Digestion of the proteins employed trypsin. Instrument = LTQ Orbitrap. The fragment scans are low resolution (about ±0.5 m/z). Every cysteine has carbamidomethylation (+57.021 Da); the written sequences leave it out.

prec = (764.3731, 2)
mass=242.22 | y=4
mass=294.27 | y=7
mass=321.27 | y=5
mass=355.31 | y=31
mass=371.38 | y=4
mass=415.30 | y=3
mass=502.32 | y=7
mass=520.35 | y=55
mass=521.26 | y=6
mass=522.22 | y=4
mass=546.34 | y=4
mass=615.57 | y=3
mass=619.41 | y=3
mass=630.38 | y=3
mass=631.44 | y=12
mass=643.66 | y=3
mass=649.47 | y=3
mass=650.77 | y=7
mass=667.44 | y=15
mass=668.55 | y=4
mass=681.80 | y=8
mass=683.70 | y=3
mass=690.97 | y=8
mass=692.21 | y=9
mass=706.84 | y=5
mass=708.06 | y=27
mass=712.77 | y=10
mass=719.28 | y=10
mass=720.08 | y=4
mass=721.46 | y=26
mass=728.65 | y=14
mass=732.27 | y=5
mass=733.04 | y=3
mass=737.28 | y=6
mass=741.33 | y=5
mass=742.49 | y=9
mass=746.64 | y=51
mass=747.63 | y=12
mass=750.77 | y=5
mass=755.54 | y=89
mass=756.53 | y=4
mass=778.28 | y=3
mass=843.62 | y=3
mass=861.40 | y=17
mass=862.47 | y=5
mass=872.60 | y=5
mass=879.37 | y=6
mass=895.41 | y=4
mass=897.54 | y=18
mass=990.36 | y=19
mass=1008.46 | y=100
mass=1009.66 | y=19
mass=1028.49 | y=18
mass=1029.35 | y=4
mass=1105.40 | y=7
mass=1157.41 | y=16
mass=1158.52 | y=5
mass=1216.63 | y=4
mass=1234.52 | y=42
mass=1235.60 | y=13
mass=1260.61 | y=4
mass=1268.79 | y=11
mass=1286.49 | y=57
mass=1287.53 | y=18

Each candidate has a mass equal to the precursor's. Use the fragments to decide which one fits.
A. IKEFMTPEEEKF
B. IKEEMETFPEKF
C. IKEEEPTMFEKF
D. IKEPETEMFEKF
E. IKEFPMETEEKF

IKEEMETFPEKF, labeled B. b and y ion matches: 14 for A, 17 for B, 11 for C, 11 for D and 12 for E.

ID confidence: confident
Peak annotations: b2 (242.22), y2 (294.27), b3 (371.38), y4-H2O (502.32), y4 (520.35), y4+i (521.26), b5 (631.44), y5-H2O (649.47), y5 (667.44), y5+i (668.55), b11²⁺ (681.80), y11²⁺ (708.06), b6-H2O (742.49), prec-H2O²⁺ (755.54), b7 (861.40), b7+i (862.47), y7-H2O (879.37), y7 (897.54), b8-H2O (990.36), b8 (1008.46), y8 (1028.49), y8+i (1029.35), b9 (1105.40), y9 (1157.41), y9+i (1158.52), b10-H2O (1216.63), b10 (1234.52), b10+i (1235.60), y10 (1286.49), y10+i (1287.53)